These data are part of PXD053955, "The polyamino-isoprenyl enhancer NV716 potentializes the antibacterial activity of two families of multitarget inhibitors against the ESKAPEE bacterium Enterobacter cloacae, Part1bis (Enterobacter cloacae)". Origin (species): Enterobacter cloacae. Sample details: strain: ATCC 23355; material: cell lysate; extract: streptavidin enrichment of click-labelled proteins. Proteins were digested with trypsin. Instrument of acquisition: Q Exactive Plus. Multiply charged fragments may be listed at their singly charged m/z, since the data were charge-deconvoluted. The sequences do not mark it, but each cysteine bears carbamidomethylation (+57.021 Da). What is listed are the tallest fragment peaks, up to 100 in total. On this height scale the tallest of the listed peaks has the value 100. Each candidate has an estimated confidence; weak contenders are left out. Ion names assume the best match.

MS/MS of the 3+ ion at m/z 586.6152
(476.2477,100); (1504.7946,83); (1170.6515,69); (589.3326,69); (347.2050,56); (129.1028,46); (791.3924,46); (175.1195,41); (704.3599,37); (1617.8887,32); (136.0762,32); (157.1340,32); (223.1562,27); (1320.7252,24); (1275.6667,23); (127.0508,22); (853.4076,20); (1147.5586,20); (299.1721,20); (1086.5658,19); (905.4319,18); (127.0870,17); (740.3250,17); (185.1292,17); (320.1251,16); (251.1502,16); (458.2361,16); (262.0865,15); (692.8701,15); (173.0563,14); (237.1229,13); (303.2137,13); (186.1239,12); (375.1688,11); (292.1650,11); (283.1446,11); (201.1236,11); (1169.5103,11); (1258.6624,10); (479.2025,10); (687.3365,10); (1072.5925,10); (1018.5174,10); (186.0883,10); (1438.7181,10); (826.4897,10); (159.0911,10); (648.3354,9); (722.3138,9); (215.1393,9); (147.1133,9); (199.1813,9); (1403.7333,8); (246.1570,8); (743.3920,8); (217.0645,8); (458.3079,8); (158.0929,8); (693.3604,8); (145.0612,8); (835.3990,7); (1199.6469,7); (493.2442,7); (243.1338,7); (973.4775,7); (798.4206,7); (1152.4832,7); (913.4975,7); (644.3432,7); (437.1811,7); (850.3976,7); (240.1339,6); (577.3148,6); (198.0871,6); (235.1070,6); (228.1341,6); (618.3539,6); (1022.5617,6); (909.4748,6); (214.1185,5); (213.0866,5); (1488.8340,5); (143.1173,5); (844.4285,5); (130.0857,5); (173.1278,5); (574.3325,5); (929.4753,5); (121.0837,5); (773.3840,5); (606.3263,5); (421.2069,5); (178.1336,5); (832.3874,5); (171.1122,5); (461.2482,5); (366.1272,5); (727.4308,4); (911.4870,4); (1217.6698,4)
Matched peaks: y4 476.25; y5 589.33; y3 347.21; y7 791.39; y1 175.12; y6 704.36; Y immonium 136.08; y11 1275.67; b7 853.41; y10 1147.56; y8 905.43; b6 740.33; b3 320.13; y4-H2O 458.24; b2 173.06; internal YK 292.17; b10 1169.51; y6-NH3 687.34; y9 1018.52; y12 1438.72; b6-H2O 722.31; internal EL-CO 215.14; y2 246.16; y1-NH3 158.09; a2 145.06; b7-H2O 835.40; internal EL 243.13; b10-NH3 1152.48; internal LN 228.13; y7-H2O 773.38; internal YKE 421.21
What it could be:
#1 GDFYKELNSDLETAR, near certain
PTMs: none
Elemental formula: C76H116N20O28
Calculated monoisotopic mass: 1756.8268 Da
Error: -1.7 ppm
Share of listed intensity explained: 44%
Bond coverage: 13 of 14
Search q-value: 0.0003
Precursor neutral mass: 1756.824 Da